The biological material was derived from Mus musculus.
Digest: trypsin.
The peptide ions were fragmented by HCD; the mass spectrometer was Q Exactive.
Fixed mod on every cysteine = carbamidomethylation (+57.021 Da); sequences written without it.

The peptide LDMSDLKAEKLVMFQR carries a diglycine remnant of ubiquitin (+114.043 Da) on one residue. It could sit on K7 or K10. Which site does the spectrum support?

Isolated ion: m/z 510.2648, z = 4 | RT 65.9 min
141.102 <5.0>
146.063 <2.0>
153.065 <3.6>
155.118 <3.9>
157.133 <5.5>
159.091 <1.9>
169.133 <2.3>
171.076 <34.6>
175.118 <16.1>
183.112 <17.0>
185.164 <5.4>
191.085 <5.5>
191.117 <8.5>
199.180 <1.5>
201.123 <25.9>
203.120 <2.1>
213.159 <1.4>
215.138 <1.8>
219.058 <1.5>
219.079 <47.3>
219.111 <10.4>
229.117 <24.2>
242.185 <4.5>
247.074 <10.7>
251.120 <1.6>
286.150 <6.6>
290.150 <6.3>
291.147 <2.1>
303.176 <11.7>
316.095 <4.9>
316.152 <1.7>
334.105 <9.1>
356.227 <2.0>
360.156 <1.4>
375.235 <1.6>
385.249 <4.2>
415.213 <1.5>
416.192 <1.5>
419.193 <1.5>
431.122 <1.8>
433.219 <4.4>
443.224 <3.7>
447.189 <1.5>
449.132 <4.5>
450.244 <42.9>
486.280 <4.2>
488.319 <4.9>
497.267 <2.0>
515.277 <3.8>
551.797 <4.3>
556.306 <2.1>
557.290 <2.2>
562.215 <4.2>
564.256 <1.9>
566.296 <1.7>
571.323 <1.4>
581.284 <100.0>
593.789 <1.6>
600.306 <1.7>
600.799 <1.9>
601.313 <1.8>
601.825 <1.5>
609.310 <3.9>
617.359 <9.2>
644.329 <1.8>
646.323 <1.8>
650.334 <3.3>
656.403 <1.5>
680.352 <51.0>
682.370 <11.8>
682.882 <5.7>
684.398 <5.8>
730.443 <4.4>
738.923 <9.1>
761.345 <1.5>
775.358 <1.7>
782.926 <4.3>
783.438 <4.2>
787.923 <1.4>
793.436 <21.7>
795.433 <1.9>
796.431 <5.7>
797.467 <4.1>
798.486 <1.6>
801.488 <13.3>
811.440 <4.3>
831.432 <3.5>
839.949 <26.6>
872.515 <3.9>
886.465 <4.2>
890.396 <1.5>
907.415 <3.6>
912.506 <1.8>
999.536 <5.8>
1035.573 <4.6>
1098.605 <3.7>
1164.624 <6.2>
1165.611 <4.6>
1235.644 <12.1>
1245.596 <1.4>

The modification is located at K10, i.e. LDMSDLKAEK[GG]LVMFQR. For y7 at 1035.573, y8 at 1164.624 and y9 at 1235.644, K10 gives a match and placement on K7 gives none.

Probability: 99%
Labelled peaks: 175.118 is y1; 185.164 is internal LV-CO; 191.085 is internal MS-CO; 201.123 is a2; 213.159 is internal LV; 219.079 is internal MS; 229.117 is b2; 242.185 is internal LK; 247.074 is internal DM; 286.150 is y2-NH3; 291.147 is y4^2; 303.176 is y2; 316.095 is internal DMS-H2O; 316.152 is internal SDL; 334.105 is internal DMS; 356.227 is internal K[GG]L; 360.156 is b3; 419.193 is a4; 433.219 is y3-NH3; 443.224 is internal AEK[GG]; 447.189 is b4; 449.132 is internal DMSD; 450.244 is y3; 556.306 is internal AEK[GG]L; 562.215 is b5; 564.256 is y4-NH3; 581.284 is y4; 680.352 is y5; 738.923 is y11^2; 787.923 is y12-NH3^2; 793.436 is y6; 796.431 is y12^2; 831.432 is y13-NH3^2; 839.949 is y13^2; 1035.573 is y7; 1164.624 is y8; 1235.644 is y9